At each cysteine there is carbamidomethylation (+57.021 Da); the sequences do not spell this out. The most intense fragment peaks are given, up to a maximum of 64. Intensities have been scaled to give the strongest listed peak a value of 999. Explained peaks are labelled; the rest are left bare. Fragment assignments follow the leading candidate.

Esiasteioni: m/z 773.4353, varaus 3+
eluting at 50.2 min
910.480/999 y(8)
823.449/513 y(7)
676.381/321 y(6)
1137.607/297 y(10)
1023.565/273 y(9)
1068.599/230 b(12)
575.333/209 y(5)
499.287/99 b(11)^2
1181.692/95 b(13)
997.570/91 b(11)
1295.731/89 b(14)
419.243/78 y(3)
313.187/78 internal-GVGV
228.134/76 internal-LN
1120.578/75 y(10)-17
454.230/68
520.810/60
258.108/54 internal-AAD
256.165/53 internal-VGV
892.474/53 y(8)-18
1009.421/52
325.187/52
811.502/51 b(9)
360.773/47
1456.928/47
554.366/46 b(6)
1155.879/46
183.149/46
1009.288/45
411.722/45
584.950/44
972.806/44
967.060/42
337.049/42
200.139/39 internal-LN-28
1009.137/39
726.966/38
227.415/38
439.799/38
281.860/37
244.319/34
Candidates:
1. LKGVGVVSAADALNLSFTGVMLR [99%]
PTMs: none; Formula: C103H176N28O30S; Calculated mass: 2317.2828 Da; Precursor error: +0.6 ppm; Intensity explained: 81%; Bond coverage: 11 of 22; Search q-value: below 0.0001; Protein's organism: Chaetomium thermophilum; Stretches of unproven order: L1-V6, V7-A9, A10-D11, G19-V20, M21-R23

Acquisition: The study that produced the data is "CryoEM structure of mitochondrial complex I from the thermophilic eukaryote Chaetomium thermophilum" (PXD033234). Organism: Thermochaetoides thermophila. Experimental condition: material: purified mitochondrial complex I. Proteins were subjected to digestion with trypsin. Instrument and fragmentation method: Orbitrap Fusion Lumos, HCD.